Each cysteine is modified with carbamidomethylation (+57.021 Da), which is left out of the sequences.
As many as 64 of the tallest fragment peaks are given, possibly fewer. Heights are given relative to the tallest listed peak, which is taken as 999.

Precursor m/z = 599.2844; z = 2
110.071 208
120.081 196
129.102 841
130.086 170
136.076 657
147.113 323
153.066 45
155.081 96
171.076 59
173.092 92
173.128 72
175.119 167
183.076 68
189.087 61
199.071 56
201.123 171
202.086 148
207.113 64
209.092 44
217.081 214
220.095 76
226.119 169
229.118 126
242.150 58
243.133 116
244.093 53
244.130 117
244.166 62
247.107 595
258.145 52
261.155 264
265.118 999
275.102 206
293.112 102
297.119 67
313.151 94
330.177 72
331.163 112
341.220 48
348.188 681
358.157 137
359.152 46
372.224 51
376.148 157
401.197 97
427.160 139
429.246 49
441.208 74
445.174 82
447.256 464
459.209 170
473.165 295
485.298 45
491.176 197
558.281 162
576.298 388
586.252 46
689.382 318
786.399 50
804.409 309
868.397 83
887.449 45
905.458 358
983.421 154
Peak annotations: y1-H2O 129.102, y1-NH3 130.086, immonium Y 136.076, y1 147.113, internal TD-CO 189.087, internal TD-H2O 199.071, internal DL-CO 201.123, internal TD 217.081, internal DL 229.118, internal LE 243.133, y2-NH3 244.130, y2 261.155, a2 265.118, b2-H2O 275.102, b2 293.112, y3-H2O 330.177, y3-NH3 331.163, y3 348.188, b3-H2O 376.148, y4-H2O 429.246, y4 447.256, internal TDLE 459.209, b4-H2O 491.176, y5 576.298, y6 689.382, y7-H2O 786.399, y7 804.409, y8-H2O 887.449, y8 905.458
ID: EYTDLEVSNK 99%
Modified residues: none
Monoisotopic mass: 1196.5561 Da
Bond coverage: 8 of 9
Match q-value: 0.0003
Organism: Mus musculus

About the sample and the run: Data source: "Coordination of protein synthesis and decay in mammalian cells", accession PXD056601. Derived from Mus musculus. The digestion used trypsin. Peptides were fragmented with HCD and the spectra were recorded on Orbitrap Exploris 480.